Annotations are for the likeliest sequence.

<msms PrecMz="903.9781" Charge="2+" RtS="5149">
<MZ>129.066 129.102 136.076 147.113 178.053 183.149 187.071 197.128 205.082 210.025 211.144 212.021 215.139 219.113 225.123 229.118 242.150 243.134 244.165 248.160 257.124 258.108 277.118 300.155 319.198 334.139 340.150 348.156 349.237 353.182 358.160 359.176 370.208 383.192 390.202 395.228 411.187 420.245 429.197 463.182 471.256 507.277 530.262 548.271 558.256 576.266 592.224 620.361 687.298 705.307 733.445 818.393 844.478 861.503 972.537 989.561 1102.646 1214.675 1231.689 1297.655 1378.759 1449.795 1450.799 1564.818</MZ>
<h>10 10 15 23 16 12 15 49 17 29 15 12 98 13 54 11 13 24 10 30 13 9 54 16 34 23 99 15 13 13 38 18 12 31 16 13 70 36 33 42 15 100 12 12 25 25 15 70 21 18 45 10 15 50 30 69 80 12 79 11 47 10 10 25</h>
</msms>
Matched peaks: 129.102 -> y1-H2O, 147.113 -> y1, 187.071 -> int(DA), 215.139 -> a2, 219.113 -> int(AF), 225.123 -> b2-H2O, 229.118 -> int(ID), 242.150 -> int(LQ), 243.134 -> b2, 248.160 -> y2, 257.124 -> int(QQ), 277.118 -> int(FE), 300.155 -> int(IDA), 319.198 -> y3, 334.139 -> int(DAF), 340.150 -> b3-H2O, 348.156 -> int(AFE), 358.160 -> b3, 370.208 -> int(LQQ), 390.202 -> int(FEL), 411.187 -> b4-H2O, 420.245 -> y4, 429.197 -> b4, 463.182 -> int(DAFE), 507.277 -> y5, 548.271 -> a5, 558.256 -> b5-H2O, 576.266 -> b5, 620.361 -> y6, 687.298 -> b6-H2O, 705.307 -> b6, 733.445 -> y7, 818.393 -> b7, 844.478 -> y8-NH3, 861.503 -> y8, 972.537 -> y9-NH3, 989.561 -> y9, 1102.646 -> y10, 1231.689 -> y11, 1378.759 -> y12, 1449.795 -> y13, 1450.799 -> y13+i, 1564.818 -> y14
First choice: EIDAFELQQILSTATK [high, 99%]
PTMs: none; Chemical formula: C80H131N19O28; Calculated mass: 1805.9411 Da; Precursor error: +0.3 ppm; Share of listed intensity explained: 81%; Cleavages seen: 14 of 15; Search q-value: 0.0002; Protein: Uncharacterized protein (PLOB_00041362, A0ABN8PFT9); Measured neutral mass: 1805.942 Da; Stretches of unproven order: E1-I2

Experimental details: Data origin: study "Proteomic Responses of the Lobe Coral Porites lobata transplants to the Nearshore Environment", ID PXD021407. Origin (species): Porites lobata. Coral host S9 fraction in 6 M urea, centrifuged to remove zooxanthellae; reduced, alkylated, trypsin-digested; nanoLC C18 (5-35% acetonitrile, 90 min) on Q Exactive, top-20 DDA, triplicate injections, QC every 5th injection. Experimental condition: material: coral fragment; extract: host S9 post-mitochondrial protein fraction, tryptic digest. Proteins were subjected to digestion with trypsin. The mass spectrometer used was Q Exactive, with HCD as the fragmentation method.